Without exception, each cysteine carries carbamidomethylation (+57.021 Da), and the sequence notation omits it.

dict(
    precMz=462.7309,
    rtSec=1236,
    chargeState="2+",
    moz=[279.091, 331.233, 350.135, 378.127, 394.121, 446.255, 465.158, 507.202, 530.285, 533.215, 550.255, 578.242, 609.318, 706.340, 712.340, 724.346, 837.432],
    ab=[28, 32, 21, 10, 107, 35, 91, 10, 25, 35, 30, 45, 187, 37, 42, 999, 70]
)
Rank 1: SLDYDALK, near certain, 99%
Mods: none; Molecular formula: C41H65N9O15; Precursor error: -13.8 ppm; Backbone bonds with an ion: 5 of 7; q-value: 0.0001; Protein's organism: Periconia digitata; Order taken from the database: A6-K8
Fragment matches:
331.23  y3
446.26  y4
609.32  y5
724.35  y6
837.43  y7
706.34  y6-H2O
350.14  internal-YDA
394.12  internal-DYD
465.16  internal-DYDA
507.20  internal-LDYD

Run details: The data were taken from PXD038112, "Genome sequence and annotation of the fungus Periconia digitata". The sample originates from Periconia digitata. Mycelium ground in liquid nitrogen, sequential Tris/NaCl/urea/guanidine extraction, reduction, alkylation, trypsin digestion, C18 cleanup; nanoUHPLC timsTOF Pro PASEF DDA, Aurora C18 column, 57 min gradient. Experimental condition: strain: Y3 (CNCM I-4278); material: mycelium. Cleavage enzyme: trypsin. Data acquired on timsTOF Pro.